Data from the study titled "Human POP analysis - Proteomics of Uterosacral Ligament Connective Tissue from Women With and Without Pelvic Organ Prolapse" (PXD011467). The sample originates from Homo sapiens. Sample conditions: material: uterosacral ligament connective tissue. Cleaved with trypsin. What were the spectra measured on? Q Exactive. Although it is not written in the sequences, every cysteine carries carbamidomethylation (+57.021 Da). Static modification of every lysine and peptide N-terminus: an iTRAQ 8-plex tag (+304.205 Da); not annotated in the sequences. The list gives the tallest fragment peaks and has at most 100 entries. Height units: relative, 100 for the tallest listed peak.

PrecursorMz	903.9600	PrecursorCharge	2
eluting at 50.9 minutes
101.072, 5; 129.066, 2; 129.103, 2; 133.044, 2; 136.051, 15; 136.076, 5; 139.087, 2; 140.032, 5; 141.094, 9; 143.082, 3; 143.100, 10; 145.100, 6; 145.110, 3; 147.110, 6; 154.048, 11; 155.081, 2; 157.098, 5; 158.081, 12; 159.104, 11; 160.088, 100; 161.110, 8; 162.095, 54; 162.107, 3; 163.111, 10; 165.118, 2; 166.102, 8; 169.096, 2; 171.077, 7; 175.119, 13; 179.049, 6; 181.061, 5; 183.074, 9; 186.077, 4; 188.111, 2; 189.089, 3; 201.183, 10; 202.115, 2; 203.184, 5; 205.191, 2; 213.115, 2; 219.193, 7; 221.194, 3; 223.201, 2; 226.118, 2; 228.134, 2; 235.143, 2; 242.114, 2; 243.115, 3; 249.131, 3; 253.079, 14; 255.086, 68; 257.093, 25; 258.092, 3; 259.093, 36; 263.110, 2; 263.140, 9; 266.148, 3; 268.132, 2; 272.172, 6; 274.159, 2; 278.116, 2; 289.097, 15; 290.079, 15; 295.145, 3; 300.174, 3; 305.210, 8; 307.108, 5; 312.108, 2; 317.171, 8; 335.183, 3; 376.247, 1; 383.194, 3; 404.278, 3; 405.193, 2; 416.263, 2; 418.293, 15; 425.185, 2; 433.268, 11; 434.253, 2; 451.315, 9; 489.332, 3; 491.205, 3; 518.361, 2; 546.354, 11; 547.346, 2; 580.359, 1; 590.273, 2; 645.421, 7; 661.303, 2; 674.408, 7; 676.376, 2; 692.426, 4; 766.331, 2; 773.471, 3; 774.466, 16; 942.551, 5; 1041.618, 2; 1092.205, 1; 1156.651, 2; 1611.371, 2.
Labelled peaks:
ion	m/z
y1	179.049
y2	307.108
b1	418.293
b2	546.354
b3	645.421
b4	774.466
b6	942.551
b7	1041.618
b8	1156.651
y2-18	289.097
y2-17	290.079
a2	518.361
immonium Q	101.072
immonium C(cam)	133.044
whole tag	305.210
Sequences that fit:
* LQVEPAVDTSGVQC (90%)
PTMs: only the fixed ones
Elemental formula: C69[13C]7H127N20[15N]O27S
Calculated mass: 1805.9136 Da
Precursor error: -4.5 ppm
Intensity explained: 15%
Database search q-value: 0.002
From protein: Filamin-A (FLNA, P21333)
Location: 1247-1260
Organism: Homo sapiens
Observed mass: 1805.905 Da